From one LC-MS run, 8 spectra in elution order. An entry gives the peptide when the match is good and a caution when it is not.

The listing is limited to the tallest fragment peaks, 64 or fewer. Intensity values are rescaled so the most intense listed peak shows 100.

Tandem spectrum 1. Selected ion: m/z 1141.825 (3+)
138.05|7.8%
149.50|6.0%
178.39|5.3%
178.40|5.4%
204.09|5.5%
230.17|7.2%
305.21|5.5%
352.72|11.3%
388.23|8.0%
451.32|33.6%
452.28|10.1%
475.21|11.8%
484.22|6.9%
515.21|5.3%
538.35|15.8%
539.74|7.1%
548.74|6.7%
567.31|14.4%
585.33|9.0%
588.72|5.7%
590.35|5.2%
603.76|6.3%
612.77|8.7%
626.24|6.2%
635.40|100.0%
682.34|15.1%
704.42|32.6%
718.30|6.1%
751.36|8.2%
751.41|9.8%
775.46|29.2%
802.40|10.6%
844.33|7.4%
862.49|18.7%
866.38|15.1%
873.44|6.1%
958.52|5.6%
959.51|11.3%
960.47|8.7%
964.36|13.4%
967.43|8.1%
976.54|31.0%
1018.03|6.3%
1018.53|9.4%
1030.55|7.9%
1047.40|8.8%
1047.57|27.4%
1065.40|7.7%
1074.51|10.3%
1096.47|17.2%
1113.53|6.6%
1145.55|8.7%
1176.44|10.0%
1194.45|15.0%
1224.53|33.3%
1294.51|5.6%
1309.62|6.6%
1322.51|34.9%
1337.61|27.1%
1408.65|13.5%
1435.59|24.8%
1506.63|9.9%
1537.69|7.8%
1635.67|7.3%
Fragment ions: 451.32 -> y1, 538.35 -> y2, 635.40 -> y3, 802.40 -> y4, 873.44 -> y5, 960.47 -> y6, 1074.51 -> y7, 1145.55 -> y8, 452.28 -> b1, 567.31 -> b2, 682.34 -> b3, 964.36 -> b5, 1065.40 -> b6, 1194.45 -> b7, 1322.51 -> b8, 1435.59 -> b9, 1506.63 -> b10, 1635.67 -> b11, 704.42 -> y4-H3PO4, 352.72 -> y4-H3PO4++, 775.46 -> y5-H3PO4, 388.23 -> y5-H3PO4++, 862.49 -> y6-H3PO4, 976.54 -> y7-H3PO4, 1047.57 -> y8-H3PO4, 751.36 -> b4-H3PO4, 866.38 -> b5-H3PO4, 967.43 -> b6-H3PO4, 1047.40 -> b6-H2O, 1096.47 -> b7-H3PO4, 1176.44 -> b7-H2O, 1224.53 -> b8-H3PO4, 1337.61 -> b9-H3PO4, 1408.65 -> b10-H3PO4, 1537.69 -> b11-H3PO4, 1294.51 -> a8, 305.21 -> intact tag
Ranked matches:
- [+304.2071]-FDDS[+79.9663]DTEQIAEEGDDNLANSAS[+79.9663]PSK[+304.2071] | very high
Matched intensity: 77% | From protein: 1-phosphatidylinositol 3-phosphate 5-kinase (PIKFYVE, Q9Y2I7) | Taxon: Homo sapiens | Measured neutral mass: 3422.453 Da | Residues the ladder does not order: S4-D5, E12-L17

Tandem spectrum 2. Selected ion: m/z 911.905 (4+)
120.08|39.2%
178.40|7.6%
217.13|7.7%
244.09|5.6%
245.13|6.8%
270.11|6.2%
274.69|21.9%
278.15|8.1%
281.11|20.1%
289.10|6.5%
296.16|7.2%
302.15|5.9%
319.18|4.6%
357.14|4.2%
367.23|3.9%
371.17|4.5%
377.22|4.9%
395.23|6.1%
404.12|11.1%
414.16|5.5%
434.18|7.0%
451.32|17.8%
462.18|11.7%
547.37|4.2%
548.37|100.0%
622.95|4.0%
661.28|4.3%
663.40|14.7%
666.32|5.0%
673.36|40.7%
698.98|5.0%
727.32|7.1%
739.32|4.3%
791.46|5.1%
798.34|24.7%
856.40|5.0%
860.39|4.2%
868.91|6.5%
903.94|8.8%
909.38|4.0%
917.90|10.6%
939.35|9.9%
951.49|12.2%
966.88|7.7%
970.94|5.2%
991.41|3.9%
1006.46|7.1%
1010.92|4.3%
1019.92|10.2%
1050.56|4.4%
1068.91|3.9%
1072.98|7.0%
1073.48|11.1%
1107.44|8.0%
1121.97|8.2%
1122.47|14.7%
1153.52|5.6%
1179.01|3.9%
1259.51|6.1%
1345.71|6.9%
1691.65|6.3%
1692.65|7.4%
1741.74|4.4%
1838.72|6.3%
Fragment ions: 451.32 -> y1, 548.37 -> y2, 274.69 -> y2++, 663.40 -> y3, 791.46 -> y4, 951.49 -> y5, 1050.56 -> y6, 1345.71 -> y9, 673.36 -> y9++, 903.94 -> y13++, 939.35 -> b9, 1107.44 -> b11, 1691.65 -> b16, 1838.72 -> b17, 270.11 -> b3-H2O, 357.14 -> b4-H2O, 414.16 -> b5-H2O, 217.13 -> internal FP-CO, 244.09 -> internal EN, 245.13 -> internal FP, 278.15 -> internal PPT-H2O, 289.10 -> internal C[+57.0215]Q, 296.16 -> internal PPT, 302.15 -> internal PFG, 395.23 -> internal PPTV, 404.12 -> internal C[+57.0215]QD, 462.18 -> internal PFGC[+57.0215], 120.08 -> imm. F, 1692.65 -> b16 13C
Ranked matches:
- [+42.0106]-ASSSGSS[+79.9663]PRPAPDENEFPFGC[+57.0215]PPTVC[+57.0215]QDPK[+304.2071] | very low
- [+42.0106]-ASS[+79.9663]SGSSPRPAPDENEFPFGC[+57.0215]PPTVC[+57.0215]QDPK[+304.2071] | very low
- [+42.0106]-AS[+79.9663]SSGSSPRPAPDENEFPFGC[+57.0215]PPTVC[+57.0215]QDPK[+304.2071] | very low
- [+42.0106]-ASSS[+79.9663]GSSPRPAPDENEFPFGC[+57.0215]PPTVC[+57.0215]QDPK[+304.2071] | very low
From protein: TNF receptor-associated factor 1 (TRAF1, Q13077) | Taxon: Homo sapiens | Measured neutral mass: 3643.591 Da

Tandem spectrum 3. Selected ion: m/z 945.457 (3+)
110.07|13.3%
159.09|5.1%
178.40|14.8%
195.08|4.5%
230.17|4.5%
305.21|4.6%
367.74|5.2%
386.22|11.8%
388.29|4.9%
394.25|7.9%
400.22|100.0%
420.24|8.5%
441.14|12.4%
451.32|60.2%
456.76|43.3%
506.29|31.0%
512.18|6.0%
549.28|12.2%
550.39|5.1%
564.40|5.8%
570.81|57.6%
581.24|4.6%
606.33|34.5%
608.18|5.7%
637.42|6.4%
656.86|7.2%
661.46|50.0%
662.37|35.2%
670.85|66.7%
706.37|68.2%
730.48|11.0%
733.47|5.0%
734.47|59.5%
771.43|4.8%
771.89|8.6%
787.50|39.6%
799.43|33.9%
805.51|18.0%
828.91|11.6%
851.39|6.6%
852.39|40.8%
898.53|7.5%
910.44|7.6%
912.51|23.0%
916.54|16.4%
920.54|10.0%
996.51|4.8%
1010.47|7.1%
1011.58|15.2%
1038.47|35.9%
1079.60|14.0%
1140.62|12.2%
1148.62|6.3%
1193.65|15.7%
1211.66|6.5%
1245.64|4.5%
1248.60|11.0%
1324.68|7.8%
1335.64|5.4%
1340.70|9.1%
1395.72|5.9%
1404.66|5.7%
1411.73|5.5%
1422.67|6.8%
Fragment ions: 451.32 -> y1, 550.39 -> y2, 637.42 -> y3, 734.47 -> y4, 367.74 -> y4++, 805.51 -> y5, 920.54 -> y6, 1148.62 -> y8, 420.24 -> b1, 549.28 -> b2, 852.39 -> b5, 1038.47 -> b6, 1248.60 -> b8, 1335.64 -> b9, 1422.67 -> b10, 787.50 -> y5-H2O, 394.25 -> y5-H2O++, 1404.66 -> b10-H2O, 1010.47 -> a6, 608.18 -> internal PS[+79.9663]PMD, 159.09 -> imm. W, 305.21 -> intact tag
Ranked matches:
- [+304.2071]-DESTDWPLSSPS[+79.9663]PMDAPSVK[+304.2071] | high
- [+304.2071]-DESTDWPLSS[+79.9663]PSPMDAPSVK[+304.2071] | very low
Matched intensity: 31% | From protein: Eukaryotic translation initiation factor 2-alpha kinase 3 (EIF2AK3, Q9NZJ5) | Taxon: Homo sapiens | Measured neutral mass: 2833.349 Da | Residues the ladder does not order: S3-D5, P7-L8, P11-S12, P13-M14

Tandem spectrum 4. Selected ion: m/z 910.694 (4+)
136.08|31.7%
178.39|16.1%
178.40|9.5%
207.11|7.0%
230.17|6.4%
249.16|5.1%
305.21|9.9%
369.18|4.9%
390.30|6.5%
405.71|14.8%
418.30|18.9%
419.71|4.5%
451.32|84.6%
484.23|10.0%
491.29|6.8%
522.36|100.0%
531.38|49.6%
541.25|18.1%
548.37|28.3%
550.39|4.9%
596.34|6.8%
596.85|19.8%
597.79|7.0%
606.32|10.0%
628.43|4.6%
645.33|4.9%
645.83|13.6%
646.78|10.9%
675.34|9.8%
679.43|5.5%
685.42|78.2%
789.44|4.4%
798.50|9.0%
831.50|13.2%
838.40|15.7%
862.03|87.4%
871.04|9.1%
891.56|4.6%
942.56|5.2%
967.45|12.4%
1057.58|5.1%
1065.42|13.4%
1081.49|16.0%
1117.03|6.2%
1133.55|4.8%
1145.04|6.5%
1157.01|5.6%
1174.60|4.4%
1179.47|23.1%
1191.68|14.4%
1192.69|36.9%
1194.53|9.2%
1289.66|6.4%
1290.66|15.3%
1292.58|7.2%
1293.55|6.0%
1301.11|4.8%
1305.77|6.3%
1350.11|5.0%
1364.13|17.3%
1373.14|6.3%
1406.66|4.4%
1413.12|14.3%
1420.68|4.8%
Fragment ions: 451.32 -> y1, 522.36 -> y2, 685.42 -> y3, 798.50 -> y4, 942.56 -> y6, 1057.58 -> y7, 1174.60 -> y20++, 491.29 -> b1, 606.32 -> b2, 1065.42 -> b5, 1179.47 -> b6, 675.34 -> b3-H3PO4, 838.40 -> b4-H3PO4, 967.45 -> b5-H3PO4, 1081.49 -> b6-H3PO4, 1157.01 -> b17-NH3++, 1145.04 -> b18-H3PO4++, 1413.12 -> b23-NH3++, 369.18 -> internal GPVD, 136.08 -> imm. Y, 305.21 -> intact tag
Ranked matches:
- [+304.2071]-WDS[+79.9663]YENLSADGEVLHTQGPVDGSLYAK[+304.2071] | very high
Matched intensity: 46% | From protein: Tensin-3 (TNS3, Q68CZ2) | Taxon: Homo sapiens | Measured neutral mass: 3638.747 Da | Residues the ladder does not order: S3-E5, S8-V20, G22-S23

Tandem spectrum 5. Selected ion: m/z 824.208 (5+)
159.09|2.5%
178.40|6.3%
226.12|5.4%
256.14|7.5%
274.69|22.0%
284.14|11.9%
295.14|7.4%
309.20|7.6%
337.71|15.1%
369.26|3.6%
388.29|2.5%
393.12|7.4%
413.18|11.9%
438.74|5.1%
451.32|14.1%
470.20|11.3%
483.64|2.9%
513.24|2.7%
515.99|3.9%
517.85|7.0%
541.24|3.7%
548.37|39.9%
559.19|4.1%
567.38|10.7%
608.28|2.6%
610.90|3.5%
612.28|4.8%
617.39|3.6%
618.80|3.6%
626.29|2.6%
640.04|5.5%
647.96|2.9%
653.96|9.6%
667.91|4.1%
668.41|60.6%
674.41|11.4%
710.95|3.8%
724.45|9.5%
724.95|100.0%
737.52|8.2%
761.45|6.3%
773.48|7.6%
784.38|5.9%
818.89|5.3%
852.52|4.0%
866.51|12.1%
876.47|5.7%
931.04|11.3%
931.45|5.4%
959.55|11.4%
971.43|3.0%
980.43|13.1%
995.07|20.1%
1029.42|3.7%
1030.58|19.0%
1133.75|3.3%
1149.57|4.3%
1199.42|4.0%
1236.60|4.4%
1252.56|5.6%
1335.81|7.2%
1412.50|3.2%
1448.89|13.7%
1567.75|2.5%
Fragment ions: 451.32 -> y1, 548.37 -> y2, 274.69 -> y2++, 1029.42 -> y16++, 737.52 -> b1, 369.26 -> b1++, 517.85 -> b4++, 1133.75 -> b5, 567.38 -> b5++, 610.90 -> b6++, 1335.81 -> b7, 668.41 -> b7++, 1448.89 -> b8, 724.95 -> b8++, 773.48 -> b9++, 866.51 -> b10++, 931.04 -> b11++, 959.55 -> b12++, 995.07 -> b13++, 1030.58 -> b14++, 617.39 -> y3-H3PO4, 309.20 -> y3-H3PO4++, 674.41 -> y4-H3PO4, 337.71 -> y4-H3PO4++, 761.45 -> y5-H3PO4, 876.47 -> y6-H3PO4, 438.74 -> y6-H3PO4++, 1149.57 -> y9-H3PO4, 1236.60 -> y10-H3PO4, 618.80 -> y10-H3PO4++, 1567.75 -> y13-H3PO4, 784.38 -> y13-H3PO4++, 980.43 -> y16-H3PO4++, 226.12 -> internal PQ, 256.14 -> internal PW-CO, 284.14 -> internal PW, 393.12 -> internal PQS[+79.9663], 413.18 -> internal PWE, 470.20 -> internal PWEG, 541.24 -> internal PWEGA, 612.28 -> internal PWEGAA, 159.09 -> imm. W
Ranked matches:
- [+304.2071]-K[+304.2071]PSLVSDLPWEGAAPQS[+79.9663]PSFSGSEDSGS[+79.9663]PK[+304.2071] | very high
Matched intensity: 84% | From protein: Beta-2-syntrophin (SNTB2, Q13425) | Taxon: Homo sapiens | Measured neutral mass: 4116.004 Da | Residues the ladder does not order: P2-L4, P15-S28

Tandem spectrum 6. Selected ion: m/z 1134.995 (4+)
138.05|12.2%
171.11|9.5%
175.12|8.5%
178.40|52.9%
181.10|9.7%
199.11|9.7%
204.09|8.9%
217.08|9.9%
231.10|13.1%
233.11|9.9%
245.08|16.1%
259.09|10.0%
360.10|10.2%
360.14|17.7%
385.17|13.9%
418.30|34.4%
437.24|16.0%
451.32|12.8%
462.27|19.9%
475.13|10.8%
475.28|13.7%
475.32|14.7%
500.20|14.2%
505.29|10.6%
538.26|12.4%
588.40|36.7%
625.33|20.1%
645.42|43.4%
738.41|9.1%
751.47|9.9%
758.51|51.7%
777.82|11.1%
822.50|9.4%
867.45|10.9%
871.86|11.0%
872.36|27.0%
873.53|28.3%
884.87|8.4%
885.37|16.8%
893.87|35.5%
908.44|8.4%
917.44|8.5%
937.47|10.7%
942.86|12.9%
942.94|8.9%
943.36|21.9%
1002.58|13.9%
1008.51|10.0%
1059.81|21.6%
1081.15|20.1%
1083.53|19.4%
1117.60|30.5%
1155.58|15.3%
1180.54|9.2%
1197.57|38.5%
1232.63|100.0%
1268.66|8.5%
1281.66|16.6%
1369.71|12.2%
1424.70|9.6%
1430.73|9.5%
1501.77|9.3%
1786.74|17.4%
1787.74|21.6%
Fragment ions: 175.12 -> y1, 462.27 -> y4, 625.33 -> y5, 738.41 -> y6, 867.45 -> y7, 1083.53 -> y9, 1197.57 -> y10, 1424.70 -> y12, 1180.54 -> y10-NH3, 475.28 -> b2-H3PO4
Ranked matches:
- [+304.2071]-TS[+79.9663]PLTS[+79.9663]PTNC[+57.0215]SHGGLSPSMLDYDTENLNSEEIYSSLR | low
- [+304.2071]-TS[+79.9663]PLTSPTNC[+57.0215]SHGGLS[+79.9663]PSMLDYDTENLNSEEIYSSLR | very low
- [+304.2071]-TS[+79.9663]PLT[+79.9663]SPTNC[+57.0215]SHGGLSPSMLDYDTENLNSEEIYSSLR | very low
Measured neutral mass: 4535.951 Da

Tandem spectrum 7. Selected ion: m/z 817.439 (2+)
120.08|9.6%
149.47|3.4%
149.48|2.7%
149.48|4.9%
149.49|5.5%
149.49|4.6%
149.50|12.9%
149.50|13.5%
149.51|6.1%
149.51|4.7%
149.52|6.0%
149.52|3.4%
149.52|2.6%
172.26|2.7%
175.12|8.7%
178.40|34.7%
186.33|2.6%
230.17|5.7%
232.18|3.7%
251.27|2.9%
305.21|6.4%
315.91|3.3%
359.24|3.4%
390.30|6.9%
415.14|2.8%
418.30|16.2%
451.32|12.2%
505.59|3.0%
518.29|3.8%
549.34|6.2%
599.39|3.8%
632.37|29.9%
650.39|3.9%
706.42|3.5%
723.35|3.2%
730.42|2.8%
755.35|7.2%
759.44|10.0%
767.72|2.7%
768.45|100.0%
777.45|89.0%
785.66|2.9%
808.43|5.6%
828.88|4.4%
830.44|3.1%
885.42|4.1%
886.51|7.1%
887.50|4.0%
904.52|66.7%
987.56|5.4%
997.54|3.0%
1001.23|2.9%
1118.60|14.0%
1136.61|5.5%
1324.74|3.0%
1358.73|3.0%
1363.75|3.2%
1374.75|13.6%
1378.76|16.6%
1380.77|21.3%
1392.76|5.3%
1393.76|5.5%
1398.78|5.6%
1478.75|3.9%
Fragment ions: 175.12 -> y1, 359.24 -> y3, 706.42 -> y6, 904.52 -> y8, 418.30 -> b1, 549.34 -> b2, 886.51 -> y8-H2O, 887.50 -> y8-NH3, 987.56 -> y9-H3PO4, 1118.60 -> y10-H3PO4, 632.37 -> b3-H3PO4, 390.30 -> a1, 768.45 -> parent-H3PO4++, 808.43 -> parent-H2O++, 120.08 -> imm. F, 305.21 -> intact tag
Ranked matches:
- [+304.2071]-LMT[+79.9663]PTLSFLAR | very high
Matched intensity: 44% | From protein: MAP7 domain-containing protein 1 (MAP7D1, Q3KQU3) | Taxon: Homo sapiens | Measured neutral mass: 1632.863 Da | Residues the ladder does not order: P4-T5, L6-F8, L9-A10

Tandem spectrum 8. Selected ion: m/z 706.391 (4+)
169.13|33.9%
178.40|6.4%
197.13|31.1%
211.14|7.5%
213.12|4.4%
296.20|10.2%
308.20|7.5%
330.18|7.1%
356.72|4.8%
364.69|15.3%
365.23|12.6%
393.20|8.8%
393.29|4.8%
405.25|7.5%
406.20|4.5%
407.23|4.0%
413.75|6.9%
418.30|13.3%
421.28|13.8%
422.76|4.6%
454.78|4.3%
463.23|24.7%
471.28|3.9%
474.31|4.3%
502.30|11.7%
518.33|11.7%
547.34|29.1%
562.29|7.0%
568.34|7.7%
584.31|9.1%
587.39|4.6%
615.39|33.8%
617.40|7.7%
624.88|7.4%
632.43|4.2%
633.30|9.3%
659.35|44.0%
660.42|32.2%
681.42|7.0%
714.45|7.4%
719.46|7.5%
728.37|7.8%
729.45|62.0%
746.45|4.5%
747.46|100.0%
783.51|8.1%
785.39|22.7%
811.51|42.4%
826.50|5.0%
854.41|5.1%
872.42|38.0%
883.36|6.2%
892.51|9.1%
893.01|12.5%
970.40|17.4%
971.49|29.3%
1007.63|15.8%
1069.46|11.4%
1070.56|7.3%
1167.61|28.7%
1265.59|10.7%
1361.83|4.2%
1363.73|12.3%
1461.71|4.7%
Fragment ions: 406.20 -> y4, 463.23 -> y5, 562.29 -> y6, 659.35 -> y7, 330.18 -> y7++, 883.36 -> y9, 970.40 -> y10, 1069.46 -> y11, 1265.59 -> y13, 633.30 -> y13++, 1461.71 -> y15, 418.30 -> b1, 547.34 -> b2, 660.42 -> b3, 747.46 -> b4, 1361.83 -> b10, 728.37 -> y8-H3PO4, 364.69 -> y8-H3PO4++, 785.39 -> y9-H3PO4, 393.20 -> y9-H3PO4++, 872.42 -> y10-H3PO4, 971.49 -> y11-H3PO4, 1070.56 -> y12-H3PO4, 1167.61 -> y13-H3PO4, 584.31 -> y13-H3PO4++, 1363.73 -> y15-H3PO4, 892.51 -> y19-H3PO4++, 729.45 -> b4-H2O, 826.50 -> b5-H2O, 632.43 -> a3, 719.46 -> a4, 169.13 -> internal PV-CO, 197.13 -> internal PV, 211.14 -> internal PL, 296.20 -> internal VPV, 308.20 -> internal PPL, 405.25 -> internal PPPL, 421.28 -> internal PPLL, 502.30 -> internal PPPPL, 518.33 -> internal PPPLL, 615.39 -> internal PPPPLL, 617.40 -> internal PPLLPV, 893.01 -> y19-H3PO4++ 13C
Ranked matches:
- [+304.2071]-LELSPPPPLLPVPVVSGS[+79.9663]PVGSSGR | very high
Matched intensity: 82% | From protein: Isoform 2 of Solute carrier family 35 member B1 (SLC35B1, P78383-2) | Taxon: Homo sapiens | Measured neutral mass: 2821.535 Da | Residues the ladder does not order: P5-L10, P11-V12, P13-V14, G17-S18, S22-R25

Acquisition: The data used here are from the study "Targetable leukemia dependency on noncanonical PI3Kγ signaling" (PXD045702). The sample was obtained from Homo sapiens. The study examines the dependency of acute leukemia cells on noncanonical PI3Kγ signaling, including PAK1 as a substrate, and the effects of the PI3Kγ inhibitor eganelisib. These runs are two injections of one TMTpro-18plex multiplexed phosphopeptide-enriched sample, so the conditions are mixed within each run. Recorded for this sample: extract: phosphopeptide enrichment (Fe-NTA). Digestion: trypsin. Instrument: Orbitrap Fusion Lumos (fragmentation by HCD).